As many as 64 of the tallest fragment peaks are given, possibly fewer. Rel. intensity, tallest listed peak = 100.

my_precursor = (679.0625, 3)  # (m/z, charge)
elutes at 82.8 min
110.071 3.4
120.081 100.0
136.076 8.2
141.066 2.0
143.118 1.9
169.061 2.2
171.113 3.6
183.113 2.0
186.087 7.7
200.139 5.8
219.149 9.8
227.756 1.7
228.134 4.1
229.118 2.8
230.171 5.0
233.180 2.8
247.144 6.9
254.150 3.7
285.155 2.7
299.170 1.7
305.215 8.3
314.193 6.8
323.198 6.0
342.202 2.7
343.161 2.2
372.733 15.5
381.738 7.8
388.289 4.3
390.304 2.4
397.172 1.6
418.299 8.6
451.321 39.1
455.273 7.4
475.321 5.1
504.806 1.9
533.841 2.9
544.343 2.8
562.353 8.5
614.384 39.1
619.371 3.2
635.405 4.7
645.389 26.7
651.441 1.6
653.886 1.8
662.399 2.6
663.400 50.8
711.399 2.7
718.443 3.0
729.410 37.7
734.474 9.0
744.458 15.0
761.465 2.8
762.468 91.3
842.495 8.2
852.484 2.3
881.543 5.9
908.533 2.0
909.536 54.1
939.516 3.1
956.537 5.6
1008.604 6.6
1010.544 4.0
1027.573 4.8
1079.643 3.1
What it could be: {"(tmtpro)-LGSTVFVANLDYK(tmtpro)": "99%"}
Chemical formula: C82[13C]14H153N17[15N]4O26 | Error: +0.5 ppm | Backbone bonds with an ion: 12 of 12 | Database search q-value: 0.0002 | Source protein: Heterogeneous nuclear ribonucleoprotein M (HNRNPM, P52272) | Organism: Homo sapiens | Stretches of unproven order: none
Ions assigned:
110.071 3.4 = n/a
120.081 100.0 = immonium F
136.076 8.2 = immonium Y
141.066 2.0 = n/a
143.118 1.9 = internal-VA-CO
169.061 2.2 = n/a
171.113 3.6 = internal-VA
183.113 2.0 = n/a
186.087 7.7 = internal-AN
200.139 5.8 = internal-NL-CO
219.149 9.8 = internal-VF-CO
227.756 1.7 = n/a
228.134 4.1 = internal-NL
229.118 2.8 = internal-LD
230.171 5.0 = n/a
233.180 2.8 = n/a
247.144 6.9 = internal-VF
254.150 3.7 = n/a
285.155 2.7 = internal-VAN
299.170 1.7 = internal-ANL
305.215 8.3 = whole tag
314.193 6.8 = n/a
323.198 6.0 = n/a
342.202 2.7 = n/a
343.161 2.2 = internal-NLD
372.733 15.5 = n/a
381.738 7.8 = n/a
388.289 4.3 = n/a
390.304 2.4 = a1
397.172 1.6 = n/a
418.299 8.6 = b1
451.321 39.1 = y1
455.273 7.4 = n/a
475.321 5.1 = b2
504.806 1.9 = n/a
533.841 2.9 = n/a
544.343 2.8 = b3-H2O
562.353 8.5 = b3
614.384 39.1 = y2
619.371 3.2 = n/a
635.405 4.7 = a4
645.389 26.7 = b4-H2O
651.441 1.6 = n/a
653.886 1.8 = n/a
662.399 2.6 = n/a
663.400 50.8 = b4
711.399 2.7 = y3-H2O
718.443 3.0 = n/a
729.410 37.7 = y3
734.474 9.0 = a5
744.458 15.0 = b5-H2O
761.465 2.8 = n/a
762.468 91.3 = b5
842.495 8.2 = y4
852.484 2.3 = n/a
881.543 5.9 = a6
908.533 2.0 = n/a
909.536 54.1 = b6
939.516 3.1 = y5-NH3
956.537 5.6 = y5
1008.604 6.6 = b7
1010.544 4.0 = y6-NH3
1027.573 4.8 = y6
1079.643 3.1 = b8

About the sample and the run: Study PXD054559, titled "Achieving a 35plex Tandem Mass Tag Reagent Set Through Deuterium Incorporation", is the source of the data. Organism(s): Homo sapiens. Experimental condition: material: cells. Protein cleavage by trypsin. Fragmentation: HCD.